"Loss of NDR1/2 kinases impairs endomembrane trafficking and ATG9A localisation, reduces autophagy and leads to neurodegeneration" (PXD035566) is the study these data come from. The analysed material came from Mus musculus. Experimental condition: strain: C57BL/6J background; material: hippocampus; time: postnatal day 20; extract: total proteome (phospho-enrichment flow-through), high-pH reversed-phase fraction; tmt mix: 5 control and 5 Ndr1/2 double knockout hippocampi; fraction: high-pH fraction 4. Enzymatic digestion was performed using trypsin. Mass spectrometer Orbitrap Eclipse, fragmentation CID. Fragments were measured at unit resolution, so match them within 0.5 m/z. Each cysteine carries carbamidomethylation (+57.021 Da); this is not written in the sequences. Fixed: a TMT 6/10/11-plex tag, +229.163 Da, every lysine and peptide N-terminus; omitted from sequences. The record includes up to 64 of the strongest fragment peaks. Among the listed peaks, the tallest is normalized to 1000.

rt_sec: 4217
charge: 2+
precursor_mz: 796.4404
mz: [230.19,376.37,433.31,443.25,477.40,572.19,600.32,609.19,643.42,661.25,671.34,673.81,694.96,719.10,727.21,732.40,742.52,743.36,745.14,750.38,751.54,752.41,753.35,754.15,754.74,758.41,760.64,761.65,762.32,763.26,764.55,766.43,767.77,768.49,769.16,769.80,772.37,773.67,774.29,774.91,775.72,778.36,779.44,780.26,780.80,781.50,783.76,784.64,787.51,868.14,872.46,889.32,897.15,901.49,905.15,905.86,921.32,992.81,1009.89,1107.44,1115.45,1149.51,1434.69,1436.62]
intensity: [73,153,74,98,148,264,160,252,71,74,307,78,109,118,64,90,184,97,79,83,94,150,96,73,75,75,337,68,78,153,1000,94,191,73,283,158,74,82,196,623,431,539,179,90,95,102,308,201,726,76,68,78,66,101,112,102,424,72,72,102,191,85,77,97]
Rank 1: NVEVPEW(diox)TK (90%)
PTMs: dioxidation on W7 | Elemental formula: C66[13C]8H116N14[15N]2O22 | Explained intensity: 24% | Backbone bonds with an ion: 6 of 8 | Stretches of unproven order: N1-V2, E6-W7
Labelled peaks:
ion	m/z
y1	376.37
y2	477.40
y5	921.32
y7	1149.51
b2	443.25
b3	572.19
b4	671.34
b5	768.49
b7	1115.45
b5-H2O	750.38
a4	643.42
precursor-H2O++	787.51